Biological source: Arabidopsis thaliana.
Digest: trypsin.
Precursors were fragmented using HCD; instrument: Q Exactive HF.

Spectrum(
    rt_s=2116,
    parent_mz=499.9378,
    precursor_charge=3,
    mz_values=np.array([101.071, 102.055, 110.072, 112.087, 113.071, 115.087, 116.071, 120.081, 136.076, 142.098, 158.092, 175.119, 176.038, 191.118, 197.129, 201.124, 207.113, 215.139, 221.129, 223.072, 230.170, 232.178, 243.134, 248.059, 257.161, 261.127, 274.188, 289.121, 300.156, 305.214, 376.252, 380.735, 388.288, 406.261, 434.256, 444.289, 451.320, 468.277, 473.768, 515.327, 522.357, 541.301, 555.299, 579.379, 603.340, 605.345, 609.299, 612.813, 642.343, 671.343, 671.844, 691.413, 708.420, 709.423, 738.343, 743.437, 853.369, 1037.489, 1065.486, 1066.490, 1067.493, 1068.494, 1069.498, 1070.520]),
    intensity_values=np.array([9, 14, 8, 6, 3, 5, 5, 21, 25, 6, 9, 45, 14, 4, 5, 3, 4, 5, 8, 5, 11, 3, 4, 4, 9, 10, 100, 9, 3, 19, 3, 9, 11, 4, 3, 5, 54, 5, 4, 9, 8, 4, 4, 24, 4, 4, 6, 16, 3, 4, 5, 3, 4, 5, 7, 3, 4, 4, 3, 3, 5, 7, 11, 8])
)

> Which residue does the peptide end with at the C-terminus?
R = arginine.

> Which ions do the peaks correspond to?
175.119 y1 | 274.188 y2 | 609.299 y5 | 738.343 y6 | 853.369 y7 | 1037.489 y9 | 380.735 b4^2 | 473.768 b6^2 | 555.299 b7^2 | 612.813 b8^2 | 158.092 y1-NH3 | 257.161 y2-NH3 | 515.327 b2-NH3 | 743.437 b4-NH3 | 300.156 ALD internal | 102.055 imm E | 112.087 imm R-NH3 | 136.076 imm Y | 305.214 whole tag

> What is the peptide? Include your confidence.
* (tmtpro)-RALDEGYDVR: 0.99